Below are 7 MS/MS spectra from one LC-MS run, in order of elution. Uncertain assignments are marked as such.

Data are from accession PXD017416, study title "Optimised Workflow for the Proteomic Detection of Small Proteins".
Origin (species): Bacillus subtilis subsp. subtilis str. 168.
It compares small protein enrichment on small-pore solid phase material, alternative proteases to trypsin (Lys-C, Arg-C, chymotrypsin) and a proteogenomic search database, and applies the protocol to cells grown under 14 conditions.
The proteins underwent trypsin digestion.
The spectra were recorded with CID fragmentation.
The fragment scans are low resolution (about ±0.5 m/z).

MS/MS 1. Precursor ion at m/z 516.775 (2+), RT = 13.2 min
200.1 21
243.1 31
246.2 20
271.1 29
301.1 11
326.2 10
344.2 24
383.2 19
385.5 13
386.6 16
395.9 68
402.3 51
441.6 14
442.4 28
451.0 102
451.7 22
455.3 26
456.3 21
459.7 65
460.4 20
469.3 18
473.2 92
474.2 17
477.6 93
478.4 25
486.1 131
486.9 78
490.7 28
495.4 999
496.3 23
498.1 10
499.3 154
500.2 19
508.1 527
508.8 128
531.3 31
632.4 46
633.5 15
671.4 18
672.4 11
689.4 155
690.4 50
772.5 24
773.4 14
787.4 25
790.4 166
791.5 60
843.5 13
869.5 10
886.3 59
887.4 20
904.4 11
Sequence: [Carbamyl]-AQTGTERVK
Match probability: 0.85
Close rivals: other (prob. 0.15)
PTMs: carbamylation on the N-terminus; Explained intensity: 45%; Bonds covered: 8 of 8; Organism: Bacillus subtilis
Assignments:
- b2+, 243.1
- y2+, 246.2
- b3+, 344.2
- y7++, 395.9
- y3+, 402.3
- y8-H2O++, 451.0
- y8++, 459.7
- prec-H2O++, 508.1
- prec-NH3++, 508.8
- y4+, 531.3
- y5+, 632.4
- y5+ 13C, 633.5
- y6+, 689.4
- y6+ 13C, 690.4
- y7-H2O+, 772.5
- b7+, 787.4
- y7+, 790.4
- y7+ 13C, 791.5
- b8+, 886.3
- b8+ 13C, 887.4

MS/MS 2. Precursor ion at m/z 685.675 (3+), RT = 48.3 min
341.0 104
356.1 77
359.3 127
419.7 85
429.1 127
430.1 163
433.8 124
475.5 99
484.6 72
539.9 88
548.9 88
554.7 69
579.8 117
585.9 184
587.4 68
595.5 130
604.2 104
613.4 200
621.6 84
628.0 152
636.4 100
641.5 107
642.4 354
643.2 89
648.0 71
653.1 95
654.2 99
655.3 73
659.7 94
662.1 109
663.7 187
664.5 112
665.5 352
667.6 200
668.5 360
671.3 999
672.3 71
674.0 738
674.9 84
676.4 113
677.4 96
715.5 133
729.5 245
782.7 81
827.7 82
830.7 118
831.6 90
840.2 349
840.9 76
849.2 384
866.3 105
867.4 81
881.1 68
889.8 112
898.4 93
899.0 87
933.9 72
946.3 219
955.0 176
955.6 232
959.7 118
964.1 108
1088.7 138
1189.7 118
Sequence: [Carbamyl]-AADRNTGHTEEDKLDVLK
Match probability: 0.70
Close rivals: other (prob. 0.30)
Assignments:
- y3+, 359.3
- b8++, 433.8
- b9-H2O++, 475.5
- b10++, 548.9
- y5+, 587.4
- y10++, 595.5
- b11++, 613.4
- y17+++, 648.0
- b12-H2O++, 662.1
- y6+, 715.5
- b7+, 729.5
- b14-H2O++, 782.7
- y7+, 830.7
- b15-H2O++, 840.2
- b15++, 849.2
- b8+, 866.3
- b16++, 898.4
- b17-H2O++, 946.3
- b17++, 955.0
- y8+, 959.7
- y9+, 1088.7
- y10+, 1189.7

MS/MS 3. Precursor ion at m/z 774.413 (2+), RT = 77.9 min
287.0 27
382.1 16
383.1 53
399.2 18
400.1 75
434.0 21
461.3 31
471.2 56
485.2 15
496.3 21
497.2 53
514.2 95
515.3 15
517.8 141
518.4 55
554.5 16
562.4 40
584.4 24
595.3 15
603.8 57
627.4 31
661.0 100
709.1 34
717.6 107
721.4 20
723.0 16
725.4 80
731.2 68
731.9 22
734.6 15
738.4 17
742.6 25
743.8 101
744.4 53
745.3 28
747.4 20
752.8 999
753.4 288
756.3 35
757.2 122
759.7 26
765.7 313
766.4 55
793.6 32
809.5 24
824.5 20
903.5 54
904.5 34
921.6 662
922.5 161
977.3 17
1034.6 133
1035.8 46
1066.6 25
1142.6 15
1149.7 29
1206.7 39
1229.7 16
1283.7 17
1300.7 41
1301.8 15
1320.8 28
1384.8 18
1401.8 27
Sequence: [Carbamyl]-ALNGDIPVYRSATK
Match probability: 0.85
Close rivals: other (prob. 0.15)
PTMs: carbamylation on the N-terminus; Explained intensity: 49%; Bonds covered: 12 of 13; Organism: Bacillus subtilis
Assignments:
- b4-NH3+, 382.1
- b4+, 399.2
- y8++, 461.3
- b5-H2O+, 496.3
- b5-NH3+, 497.2
- b5+, 514.2
- b5+ 13C, 515.3
- y9++, 517.8
- y5+, 562.4
- y11++, 603.8
- b6+, 627.4
- y12++, 661.0
- y13++, 717.6
- y6+, 725.4
- prec-H2O++, 765.7
- y8-H2O+, 903.5
- y8+, 921.6
- y8+ 13C, 922.5
- y9+, 1034.6
- y9+ 13C, 1035.8
- b10+, 1142.6
- y10+, 1149.7
- y11+, 1206.7
- b11+, 1229.7
- b12-NH3+, 1283.7
- b12+, 1300.7
- b12+ 13C, 1301.8
- y12+, 1320.8
- b13+, 1401.8

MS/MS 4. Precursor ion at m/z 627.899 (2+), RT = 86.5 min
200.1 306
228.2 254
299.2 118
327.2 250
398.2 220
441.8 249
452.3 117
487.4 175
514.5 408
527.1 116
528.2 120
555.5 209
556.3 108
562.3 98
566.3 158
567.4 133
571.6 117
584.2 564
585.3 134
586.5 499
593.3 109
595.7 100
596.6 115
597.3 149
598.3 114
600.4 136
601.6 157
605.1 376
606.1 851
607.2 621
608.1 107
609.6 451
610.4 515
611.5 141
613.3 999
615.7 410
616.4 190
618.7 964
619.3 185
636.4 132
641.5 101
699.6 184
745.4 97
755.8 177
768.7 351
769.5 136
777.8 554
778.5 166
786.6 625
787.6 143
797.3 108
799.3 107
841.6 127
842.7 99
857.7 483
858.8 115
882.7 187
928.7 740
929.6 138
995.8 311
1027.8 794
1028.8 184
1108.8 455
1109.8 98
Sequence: [Carbamidomethyl]-GIVAASLGRLLK
Match probability: 0.50
Close rivals: other (prob. 0.50)
Assignments:
- a2+, 200.1
- b2+, 228.2
- a3+, 299.2
- b3+, 327.2
- b4+, 398.2
- y10++, 514.5
- y5+, 586.5
- prec-H2O++, 618.7
- y6+, 699.6
- y7+, 786.6
- y7+ 13C, 787.6
- y8+, 857.7
- y8+ 13C, 858.8
- b9+, 882.7
- y9+, 928.7
- y9+ 13C, 929.6
- b10+, 995.8
- y10+, 1027.8
- y10+ 13C, 1028.8
- b11+, 1108.8
- b11+ 13C, 1109.8

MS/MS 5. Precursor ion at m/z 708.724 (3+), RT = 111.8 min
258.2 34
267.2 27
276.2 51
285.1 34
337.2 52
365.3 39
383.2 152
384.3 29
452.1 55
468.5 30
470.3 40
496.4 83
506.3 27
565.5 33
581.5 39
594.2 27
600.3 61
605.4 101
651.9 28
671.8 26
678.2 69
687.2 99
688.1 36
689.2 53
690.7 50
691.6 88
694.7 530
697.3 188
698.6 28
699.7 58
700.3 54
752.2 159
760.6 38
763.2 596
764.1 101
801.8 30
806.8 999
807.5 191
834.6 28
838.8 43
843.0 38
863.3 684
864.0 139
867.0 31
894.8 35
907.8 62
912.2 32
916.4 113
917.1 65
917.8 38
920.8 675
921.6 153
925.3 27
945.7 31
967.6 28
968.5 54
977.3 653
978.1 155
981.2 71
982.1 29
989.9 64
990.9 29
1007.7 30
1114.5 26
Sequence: [Carbamyl]-KIDISPPRVELLDVTEEK
Match probability: 0.75
Close rivals: K[Carbamyl]IDISPPRVELLDVTEEK (prob. 0.15)
Positional isomers that this scan does not fully resolve.
Organism: Bacillus subtilis
Assignments (first sequence):
- y2-H2O+, 258.2
- b2-H2O+, 267.2
- y2+, 276.2
- b2+, 285.1
- b3-NH3+, 383.2
- b3-NH3+ 13C, 384.3
- b4-NH3+, 496.4
- y4+, 506.3
- b5+, 600.3
- y5+, 605.4
- b6+, 697.3
- b13-NH3++, 752.2
- b13++, 760.6
- y13++, 763.2
- y14++, 806.8
- y15++, 863.3
- b16-H2O++ or b16-NH3++, 916.4
- y16++, 920.8
- y17++, 977.3

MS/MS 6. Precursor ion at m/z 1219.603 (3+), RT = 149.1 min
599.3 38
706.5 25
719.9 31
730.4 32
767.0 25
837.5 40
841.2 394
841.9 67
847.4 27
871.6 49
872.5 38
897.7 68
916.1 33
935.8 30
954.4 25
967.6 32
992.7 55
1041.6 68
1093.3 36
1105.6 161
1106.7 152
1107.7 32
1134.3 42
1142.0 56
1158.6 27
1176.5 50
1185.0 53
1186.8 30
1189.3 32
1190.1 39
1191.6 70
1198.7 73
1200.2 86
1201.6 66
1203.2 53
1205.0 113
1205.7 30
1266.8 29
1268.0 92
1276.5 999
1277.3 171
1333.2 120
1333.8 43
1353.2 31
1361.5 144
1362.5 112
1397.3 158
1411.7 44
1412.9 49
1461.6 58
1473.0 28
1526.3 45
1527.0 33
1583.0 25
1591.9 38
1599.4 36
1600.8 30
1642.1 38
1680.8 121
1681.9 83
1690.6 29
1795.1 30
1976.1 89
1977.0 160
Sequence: FVEVMEEAGLPN[Deamidated]GVLNYIPGDGAEIGDFLVEHPK
Match probability: 0.60
Close rivals: FVEVMEEAGLPNGVLN[Deamidated]YIPGDGAEIGDFLVEHPK (prob. 0.20); other (prob. 0.20)
Positional isomers that this scan does not fully resolve.
Organism: Bacillus subtilis
Assignments (first sequence):
- y13++, 706.5
- y16++, 841.2
- y17++, 897.7
- y8-NH3+, 967.6
- y9+, 1041.6
- b10+, 1105.6
- y24++, 1276.5
- y25++, 1333.2
- y26++, 1361.5
- y27++, 1397.3
- y13+, 1411.7
- y29++, 1526.3
- y30-H2O++, 1583.0
- y30++, 1591.9
- y16+, 1680.8
- y16+ 13C, 1681.9
- b18+, 1977.0

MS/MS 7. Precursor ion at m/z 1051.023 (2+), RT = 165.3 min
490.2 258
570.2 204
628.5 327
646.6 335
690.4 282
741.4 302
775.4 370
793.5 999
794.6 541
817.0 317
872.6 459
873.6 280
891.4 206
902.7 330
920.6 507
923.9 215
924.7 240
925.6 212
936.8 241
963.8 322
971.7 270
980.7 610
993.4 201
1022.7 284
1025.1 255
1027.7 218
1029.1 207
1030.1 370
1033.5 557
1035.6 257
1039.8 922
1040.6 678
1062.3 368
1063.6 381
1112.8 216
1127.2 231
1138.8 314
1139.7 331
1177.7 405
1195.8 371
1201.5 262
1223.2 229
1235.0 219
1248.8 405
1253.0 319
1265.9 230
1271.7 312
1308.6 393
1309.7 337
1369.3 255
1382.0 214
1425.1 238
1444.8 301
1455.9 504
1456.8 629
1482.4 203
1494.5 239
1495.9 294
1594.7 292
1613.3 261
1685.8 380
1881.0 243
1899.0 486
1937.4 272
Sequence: [Carbamyl]-VSLFVTC[Carbamidomethyl]LVDMFQTNVGK
Match probability: 0.40
Close rivals: other (prob. 0.60)
Assignments:
- b4+, 490.2
- y10++, 570.2
- y6+, 646.6
- b6+, 690.4
- y7+, 793.5
- y7+ 13C, 794.6
- y8+, 924.7
- y16++, 936.8
- b8+, 963.8
- y9+, 1039.8
- y10+, 1138.8
- b10+, 1177.7
- b11+, 1308.6
- b11+ 13C, 1309.7
- b12+, 1455.9
- y13-NH3+, 1495.9
- y14-NH3+, 1594.7
- b16-NH3+, 1881.0